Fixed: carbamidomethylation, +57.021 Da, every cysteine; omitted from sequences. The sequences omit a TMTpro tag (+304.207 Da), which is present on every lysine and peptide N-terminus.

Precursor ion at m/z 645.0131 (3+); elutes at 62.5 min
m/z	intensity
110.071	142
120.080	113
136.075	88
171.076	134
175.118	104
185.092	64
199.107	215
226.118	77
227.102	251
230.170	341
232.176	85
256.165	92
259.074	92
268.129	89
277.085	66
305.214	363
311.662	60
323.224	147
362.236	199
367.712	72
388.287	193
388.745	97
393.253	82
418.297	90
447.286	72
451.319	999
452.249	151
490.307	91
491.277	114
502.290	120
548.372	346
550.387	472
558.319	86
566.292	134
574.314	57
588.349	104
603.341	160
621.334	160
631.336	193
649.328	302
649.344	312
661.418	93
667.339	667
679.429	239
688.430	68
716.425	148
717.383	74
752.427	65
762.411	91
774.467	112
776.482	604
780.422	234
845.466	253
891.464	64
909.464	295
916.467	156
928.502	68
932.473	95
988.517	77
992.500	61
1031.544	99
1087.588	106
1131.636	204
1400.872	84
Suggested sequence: M[Oxidation]NTLEM[Oxidation]TPEVK - almost certain
Formula: C70[13C]14H143N15[15N]4O27S2
Calculated monoisotopic mass: 1932.0193 Da
Precursor error: -1.0 ppm
Backbone bonds with an ion: 9 of 10
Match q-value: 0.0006
Protein: Heme oxygenase 1 (Hmox1, P14901)
Precursor neutral mass: 1932.017 Da
What each peak is: y1 (451.319) | b3 (667.339) | y4 (776.482) | y2 (550.387) | whole tag (305.214) | b3-H2O (649.328) | b5 (909.464) | b5-CH4SO (845.466) | internal PE (227.102) | y3 (679.429) | b4 (780.422) | internal TP (199.107) | b3-CH4SO (603.341) | b1 (452.249) | b4-CH4SO (716.425) | b2 (566.292) | b2-CH4SO (502.290) | y4++ (388.745) | y3-H2O (661.418) | internal EM[Oxidation]-H2O (259.074) | b4-H2O (762.411) | internal EM[Oxidation] (277.085) | a4 (752.427) | b6-CH4SO (992.500)

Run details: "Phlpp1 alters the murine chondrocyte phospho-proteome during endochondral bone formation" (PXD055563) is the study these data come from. Sample source (organism): Mus musculus. Sample details: material: chondrocytes; extract: total protein (unenriched); fraction: 09. The proteins were cleaved with trypsin. Analysis was carried out on Orbitrap Fusion Lumos.